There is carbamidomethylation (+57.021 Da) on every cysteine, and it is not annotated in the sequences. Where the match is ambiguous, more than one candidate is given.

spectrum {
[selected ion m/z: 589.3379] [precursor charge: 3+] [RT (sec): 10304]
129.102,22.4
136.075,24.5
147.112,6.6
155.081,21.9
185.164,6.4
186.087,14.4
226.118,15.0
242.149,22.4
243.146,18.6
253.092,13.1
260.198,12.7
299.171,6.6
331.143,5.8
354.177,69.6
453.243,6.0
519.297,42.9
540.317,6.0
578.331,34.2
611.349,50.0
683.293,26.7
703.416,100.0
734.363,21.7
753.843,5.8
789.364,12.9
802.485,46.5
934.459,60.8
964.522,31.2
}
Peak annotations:
m/z 147.112: y1
m/z 260.198: y2
m/z 519.297: y5
m/z 703.416: y7
m/z 802.485: y8
m/z 578.331: y12^2+
m/z 242.149: b2
m/z 299.171: b3
m/z 540.317: b5
m/z 611.349: b6
m/z 964.522: b10
m/z 129.102: y1-H2O
m/z 155.081: internal-PG
m/z 186.087: internal-QG
m/z 226.118: internal-APG
m/z 331.143: internal-AGAM
m/z 354.177: internal-PGAQ
m/z 453.243: internal-PGAQV
Possible sequences:
* LQGQLAPGAQVIAGAMIK - 0.99
PTMs: none
Chemical formula: C78H136N22O22S
Calculated monoisotopic mass: 1764.9920 Da
Mass error: -0.1 ppm
Matched intensity: 73%
Bond coverage: 9 of 17
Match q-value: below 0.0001
Protein: Ribosomal RNA large subunit methyltransferase G (rlmG, Q88E20)
Residues: 130-147
Species: Pseudomonas putida
Observed mass: 1764.992 Da
Residues whose order the peaks leave open: L1-Q2, Q4-L5, P7-Q10, I12-A13, G14-M16

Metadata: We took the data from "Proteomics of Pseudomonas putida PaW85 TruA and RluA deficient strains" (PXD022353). The sample was obtained from Pseudomonas putida KT2440. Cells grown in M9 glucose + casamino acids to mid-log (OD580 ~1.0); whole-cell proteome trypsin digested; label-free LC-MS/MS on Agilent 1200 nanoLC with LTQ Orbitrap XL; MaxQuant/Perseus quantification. Experimental condition: strain: PaW85 (KT2440 isogenic); material: whole cells; genotype: wild type; medium: M9 glucose + casamino acids; time: mid-log phase. The protease used was trypsin. Which instrument? LTQ Orbitrap XL.